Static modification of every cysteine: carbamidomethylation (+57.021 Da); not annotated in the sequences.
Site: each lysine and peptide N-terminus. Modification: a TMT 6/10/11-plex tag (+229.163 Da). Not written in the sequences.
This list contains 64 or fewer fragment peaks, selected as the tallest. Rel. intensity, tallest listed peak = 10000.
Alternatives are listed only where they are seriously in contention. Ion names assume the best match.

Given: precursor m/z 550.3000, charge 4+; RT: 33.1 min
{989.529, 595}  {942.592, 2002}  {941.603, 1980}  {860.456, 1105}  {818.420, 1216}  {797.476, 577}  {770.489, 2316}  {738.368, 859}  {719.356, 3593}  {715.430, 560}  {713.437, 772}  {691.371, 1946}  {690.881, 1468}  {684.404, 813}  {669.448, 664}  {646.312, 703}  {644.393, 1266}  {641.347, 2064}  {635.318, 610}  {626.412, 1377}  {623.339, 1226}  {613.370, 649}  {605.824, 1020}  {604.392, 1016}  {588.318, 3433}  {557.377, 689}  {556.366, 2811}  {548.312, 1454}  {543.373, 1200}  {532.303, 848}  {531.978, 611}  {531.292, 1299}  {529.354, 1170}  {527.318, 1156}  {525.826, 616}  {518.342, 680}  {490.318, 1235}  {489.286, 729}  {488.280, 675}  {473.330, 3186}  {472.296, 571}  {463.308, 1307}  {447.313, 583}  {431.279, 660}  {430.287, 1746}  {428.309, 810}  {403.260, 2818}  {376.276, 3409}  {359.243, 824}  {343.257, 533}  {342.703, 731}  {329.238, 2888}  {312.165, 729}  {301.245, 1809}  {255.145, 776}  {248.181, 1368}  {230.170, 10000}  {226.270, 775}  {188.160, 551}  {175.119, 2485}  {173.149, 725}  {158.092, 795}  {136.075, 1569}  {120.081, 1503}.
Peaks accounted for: {"230.170": "intact tag", "359.243": "y1-NH3", "376.276": "y1", "463.308": "y2", "531.292": "b3", "548.312": "y5²⁺", "588.318": "b4", "605.824": "y6²⁺", "623.339": "y3", "641.347": "y7²⁺", "690.881": "y8²⁺", "719.356": "b5", "738.368": "y4", "818.420": "b6"}
Possible sequences:
- ATEGMVVADKN(deam)CSK 99%
PTMs: deamidation on N11 | Monoisotopic mass: 2197.1691 Da | Precursor error: +0.8 ppm | Backbone bonds with an ion: 11 of 13 | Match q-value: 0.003 | Protein match: Proteasome subunit beta type-7 (PSMB7, Q99436) | Location: 63-76 | Order taken from the database: A1-E3

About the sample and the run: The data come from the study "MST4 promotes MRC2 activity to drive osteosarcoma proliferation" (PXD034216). Sample origin: Homo sapiens. Conditions of this sample: strain: SaOS-2; material: osteosarcoma cells; tmt mix: MST4 overexpression and empty vector control, three replicates each. Digestion protease: trypsin. Spectra from Orbitrap Fusion, fragmentation method HCD.